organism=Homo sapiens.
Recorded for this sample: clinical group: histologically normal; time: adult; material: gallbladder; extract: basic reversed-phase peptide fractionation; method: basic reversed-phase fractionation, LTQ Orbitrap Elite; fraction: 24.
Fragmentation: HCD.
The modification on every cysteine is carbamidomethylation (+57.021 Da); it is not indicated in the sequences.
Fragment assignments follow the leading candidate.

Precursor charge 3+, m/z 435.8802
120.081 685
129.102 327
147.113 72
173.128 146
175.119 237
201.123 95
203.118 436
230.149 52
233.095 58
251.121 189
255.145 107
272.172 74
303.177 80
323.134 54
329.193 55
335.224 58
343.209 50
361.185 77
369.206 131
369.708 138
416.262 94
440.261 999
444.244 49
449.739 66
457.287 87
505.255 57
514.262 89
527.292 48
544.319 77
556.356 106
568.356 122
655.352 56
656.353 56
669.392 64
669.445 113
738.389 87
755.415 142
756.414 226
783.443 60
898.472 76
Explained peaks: 440.261 y4, 120.081 imm(F), 175.119 y1, 251.121 a2, 568.356 y5, 255.145 y2-NH3, 514.262 y9++, 898.472 y8, 272.172 y2, 449.739 y8++, 783.443 y7, 505.255 y9-H2O++, 230.149 int. TK, 343.209 y3
Shortlist: {"FMEDNTKPAPR": "confident"}
Formula: C56H88N16O18S
Precursor mass error: +0.3 ppm
Explained intensity: 49%
Backbone bonds with an ion: 8 of 10
Source protein: Olfactomedin-like protein 1 (OLFML1, Q6UWY5)
Residues: 195-205
Neutral mass: 1304.619 Da
Residues whose order the peaks leave open: F1-M2, N5-T6